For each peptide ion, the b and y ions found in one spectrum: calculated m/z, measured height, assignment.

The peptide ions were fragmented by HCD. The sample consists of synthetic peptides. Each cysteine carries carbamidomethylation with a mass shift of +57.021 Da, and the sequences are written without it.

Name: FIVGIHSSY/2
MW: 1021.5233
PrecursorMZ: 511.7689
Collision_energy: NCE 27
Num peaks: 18
182.081 29 y1
261.160 369 b2
269.113 8 y2
356.145 5 y3
360.228 23 b3
381.693 57 y7^2+
417.250 11 b4
421.232 4 b8^2+
438.235 9 y8^2+
493.204 124 y4
530.334 3 b5
606.288 28 y5
663.310 265 y6
667.393 8 b6
754.425 7 b7
762.378 999 y7
841.457 9 b8
875.462 68 y8

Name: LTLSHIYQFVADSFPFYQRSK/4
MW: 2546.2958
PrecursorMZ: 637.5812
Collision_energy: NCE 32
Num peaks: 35
147.113 38 y1
215.139 247 b2
234.145 25 y2
341.188 21 y5^2+
390.246 53 y3
463.248 816 y7^2+
478.764 121 b8^2+
518.305 88 y4
536.782 159 y8^2+
552.298 191 b9^2+
580.298 218 y9^2+
637.351 297 b11^2+
637.812 367 y10^2+
665.398 121 b6
673.330 897 y11^2+
681.368 215 y5
711.690 101 y17^3+
722.865 345 y12^2+
740.701 80 y18^3+
778.395 186 y19^3+
796.399 310 y13^2+
812.078 282 y20^3+
828.436 249 y6
828.461 249 b7
860.428 70 y14^2+
860.441 70 b15^2+
925.489 999 y7
941.960 76 y15^2+
956.520 276 b8
998.502 69 y16^2+
1072.557 92 y8
1103.588 186 b9
1159.589 72 y9
1274.616 61 y10
1345.654 87 y11

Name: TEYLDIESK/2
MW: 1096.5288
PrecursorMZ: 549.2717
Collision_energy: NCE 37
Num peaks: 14
147.113 114 y1
231.098 999 b2
234.145 668 y2
352.695 7 y6^2+
363.187 291 y3
394.161 63 b3
476.271 254 y4
507.245 3 b4
591.298 294 y5
622.272 4 b5
704.383 199 y6
735.356 1 b6
867.446 249 y7
996.488 21 y8

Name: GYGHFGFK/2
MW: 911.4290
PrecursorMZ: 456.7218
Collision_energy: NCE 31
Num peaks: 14
147.113 577 y1
221.092 270 b2
278.114 27 b3
294.181 96 y2
318.169 241 y5^2+
346.679 430 y6^2+
351.203 261 y3
415.172 112 b4
428.211 288 y7^2+
498.271 499 y4
619.262 94 b6
635.330 192 y5
692.352 999 y6
766.331 100 b7

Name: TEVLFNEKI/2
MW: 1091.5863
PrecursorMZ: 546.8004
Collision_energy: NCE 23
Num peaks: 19
132.102 50 y1
231.098 999 b2
260.197 50 y2
330.166 416 b3
382.221 9 y6^2+
389.239 23 y3
431.755 71 y7^2+
443.250 105 b4
481.253 30 b8^2+
496.277 11 y8^2+
503.282 127 y4
590.318 37 b5
650.351 426 y5
704.361 11 b6
763.435 585 y6
833.404 44 b7
862.503 964 y7
961.499 32 b8
991.546 37 y8

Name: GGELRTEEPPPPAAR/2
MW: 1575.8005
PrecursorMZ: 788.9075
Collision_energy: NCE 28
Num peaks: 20
175.119 163 y1
244.093 33 b3
485.235 48 b9^2+
511.299 26 y5
513.278 61 b5
533.762 120 b10^2+
582.288 53 b11^2+
608.352 45 y6
610.823 27 y11^2+
667.365 885 y12^2+
705.404 999 y7
743.368 203 b7
834.447 166 y8
872.411 791 b8
963.489 29 y9
969.464 51 b9
1064.537 94 y10
1066.516 24 b10
1331.659 23 b13
1402.696 102 b14

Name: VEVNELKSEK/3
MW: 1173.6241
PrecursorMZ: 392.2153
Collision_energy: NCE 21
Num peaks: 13
147.113 28 y1
229.118 229 b2
302.687 51 y5^2+
328.187 4 b3
363.187 40 y3
424.230 132 y7^2+
473.764 999 y8^2+
491.282 36 y4
538.285 843 y9^2+
571.272 16 b5
604.366 35 y5
733.409 49 y6
847.452 74 y7

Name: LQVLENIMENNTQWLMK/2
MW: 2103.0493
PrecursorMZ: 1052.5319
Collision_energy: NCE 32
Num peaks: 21
147.113 115 y1
242.150 999 b2
278.153 191 y2
341.218 500 b3
391.237 138 y3
454.302 78 b4
577.317 265 y4
583.345 82 b5
697.388 103 b6
705.375 92 y5
806.423 87 y6
810.472 108 b7
920.466 86 y7
1034.509 225 y8
1163.551 256 y9
1294.592 498 y10
1407.676 117 y11
1521.719 193 y12
1650.761 189 y13
1763.845 95 y14
1862.914 60 y15

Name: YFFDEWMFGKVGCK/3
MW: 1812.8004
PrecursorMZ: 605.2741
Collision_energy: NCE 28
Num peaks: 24
147.113 26 y1
307.143 19 y2
311.139 216 b2
324.679 8 y6^2+
364.165 64 y3
398.213 28 y7^2+
458.207 8 b3
463.233 50 y4
463.733 17 y8^2+
556.773 72 y9^2+
573.234 8 b4
591.328 22 y5
621.294 116 y10^2+
648.350 133 y6
678.807 214 y11^2+
702.277 5 b5
752.342 999 y12^2+
795.418 185 y7
825.876 252 y13^2+
888.356 5 b6
926.459 123 y8
1112.538 42 y9
1241.581 13 y10
1356.608 9 y11

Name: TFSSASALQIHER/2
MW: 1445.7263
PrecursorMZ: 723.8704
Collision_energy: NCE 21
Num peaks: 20
175.119 202 y1
249.123 305 b2
304.162 223 y2
441.220 390 y3
494.225 132 b5
554.305 302 y4
556.296 256 y10^2+
599.812 999 y11^2+
673.347 79 y12^2+
682.363 361 y5
795.447 468 y6
866.484 342 y7
893.436 89 b9
953.516 664 y8
1006.520 159 b10
1024.553 252 y9
1111.585 270 y10
1143.579 139 b11
1198.617 491 y11
1272.622 112 b12

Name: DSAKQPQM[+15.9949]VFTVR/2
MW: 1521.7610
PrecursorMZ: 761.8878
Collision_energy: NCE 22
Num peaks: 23
175.119 84 y1
274.103 33 b3
274.187 26 y2
375.235 54 y3
402.198 305 b4
497.263 14 y8^2+
522.303 49 y4
530.257 616 b5
561.292 84 y9^2+
621.372 29 y5
625.340 222 y10^2+
627.310 19 b6
660.858 112 y11^2+
704.374 381 y12^2+
755.368 17 b7
768.407 30 y6
896.466 16 y7
902.404 13 b8
993.519 999 y8
1001.472 27 b9
1121.577 319 y9
1148.541 27 b10
1348.657 27 b12